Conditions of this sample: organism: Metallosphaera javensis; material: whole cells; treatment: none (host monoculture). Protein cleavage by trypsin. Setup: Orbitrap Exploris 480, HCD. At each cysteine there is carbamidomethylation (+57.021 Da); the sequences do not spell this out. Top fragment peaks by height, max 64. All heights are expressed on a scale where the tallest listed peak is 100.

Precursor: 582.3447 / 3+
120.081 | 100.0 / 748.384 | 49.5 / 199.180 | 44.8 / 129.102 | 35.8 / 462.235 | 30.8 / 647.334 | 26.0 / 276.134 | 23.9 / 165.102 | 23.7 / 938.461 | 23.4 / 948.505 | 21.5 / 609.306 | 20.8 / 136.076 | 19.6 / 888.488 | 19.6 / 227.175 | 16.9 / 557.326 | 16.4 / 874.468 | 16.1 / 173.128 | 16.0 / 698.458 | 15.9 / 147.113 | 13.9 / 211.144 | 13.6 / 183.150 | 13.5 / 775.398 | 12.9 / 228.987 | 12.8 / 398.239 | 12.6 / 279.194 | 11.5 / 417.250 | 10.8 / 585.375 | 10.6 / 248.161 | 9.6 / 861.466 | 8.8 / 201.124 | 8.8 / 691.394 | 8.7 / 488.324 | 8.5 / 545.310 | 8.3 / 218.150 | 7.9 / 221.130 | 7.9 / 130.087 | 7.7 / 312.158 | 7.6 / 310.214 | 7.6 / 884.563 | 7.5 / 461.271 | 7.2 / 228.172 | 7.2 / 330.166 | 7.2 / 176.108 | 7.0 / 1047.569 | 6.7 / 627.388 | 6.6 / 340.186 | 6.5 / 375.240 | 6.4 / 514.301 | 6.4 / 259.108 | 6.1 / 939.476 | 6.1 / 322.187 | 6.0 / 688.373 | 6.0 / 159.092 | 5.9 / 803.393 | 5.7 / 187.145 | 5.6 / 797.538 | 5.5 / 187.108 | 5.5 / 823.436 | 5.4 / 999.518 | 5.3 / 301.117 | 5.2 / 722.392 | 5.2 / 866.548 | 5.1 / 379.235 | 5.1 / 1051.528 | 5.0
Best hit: VKFIPIVSITGENVTK (0.99)
Mass error: -0.7 ppm
Explained intensity: 44%
Bonds covered: 12 of 15
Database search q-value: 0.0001
Marked peaks:
Imm-F: 120.081
y7+: 748.384
y1-H2O+: 129.102
y6+: 647.334
y9+: 948.505
b6+: 698.458
y1+: 147.113
b2-NH3+: 211.144
b5+: 585.375
y2+: 248.161
y8+: 861.466
b13-NH3++: 691.394
b4+: 488.324
y1-NH3+: 130.087
internal PIV: 310.214
b8+: 884.563
y4+: 461.271
b2+: 228.172
y10+: 1047.569
b3+: 375.240
b7+: 797.538
internal GEN: 301.117
b8-H2O+: 866.548
Probably mixed in: FQLSMPIEAK, 2+, precursor 582.31. Ions: y2+ 218.150, b2+ 276.134, y5+ 557.326, y6+ 688.373, y7+ 775.398, y8+ 888.488